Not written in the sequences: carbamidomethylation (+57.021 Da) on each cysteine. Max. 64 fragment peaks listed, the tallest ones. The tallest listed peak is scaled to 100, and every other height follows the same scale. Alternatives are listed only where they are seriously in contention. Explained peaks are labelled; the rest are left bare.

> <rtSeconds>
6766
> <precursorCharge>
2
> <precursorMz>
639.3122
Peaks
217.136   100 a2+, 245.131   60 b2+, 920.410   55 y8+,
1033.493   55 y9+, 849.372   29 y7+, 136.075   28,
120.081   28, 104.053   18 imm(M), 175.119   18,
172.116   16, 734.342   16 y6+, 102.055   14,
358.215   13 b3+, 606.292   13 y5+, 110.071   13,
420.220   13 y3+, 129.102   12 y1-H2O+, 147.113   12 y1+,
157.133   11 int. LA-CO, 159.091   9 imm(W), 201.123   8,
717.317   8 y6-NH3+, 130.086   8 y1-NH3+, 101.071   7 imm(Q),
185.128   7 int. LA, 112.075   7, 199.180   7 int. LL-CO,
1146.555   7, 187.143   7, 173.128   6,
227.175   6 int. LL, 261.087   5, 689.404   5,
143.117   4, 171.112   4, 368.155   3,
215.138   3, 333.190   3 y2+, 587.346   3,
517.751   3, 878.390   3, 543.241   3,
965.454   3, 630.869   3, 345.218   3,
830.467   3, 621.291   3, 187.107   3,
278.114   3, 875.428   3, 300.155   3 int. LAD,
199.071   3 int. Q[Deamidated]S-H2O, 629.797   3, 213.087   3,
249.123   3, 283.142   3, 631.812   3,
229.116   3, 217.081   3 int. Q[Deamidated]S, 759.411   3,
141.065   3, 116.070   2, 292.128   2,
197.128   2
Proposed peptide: MLLADQGQ[Deamidated]SWK
Est. probability: 99%
PTMs: deamidation on Q8 | Elemental formula: C56H88N14O18S | Calculated monoisotopic mass: 1276.6122 Da | Precursor error: -1.8 ppm | Share of listed intensity explained: 66% | Backbone bonds with an ion: 8 of 10 | Organism: Homo sapiens | Measured neutral mass: 1276.610 Da | Stretches of unproven order: M1-L2, G7-Q8

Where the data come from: Biological source: Homo sapiens. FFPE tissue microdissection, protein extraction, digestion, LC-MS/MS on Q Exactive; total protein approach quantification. Sample conditions: material: colorectal tissue, microdissected cells (FFPE); clinical group: cancer. Protein digestion was performed with trypsin. The technique used to fragment the peptides was HCD.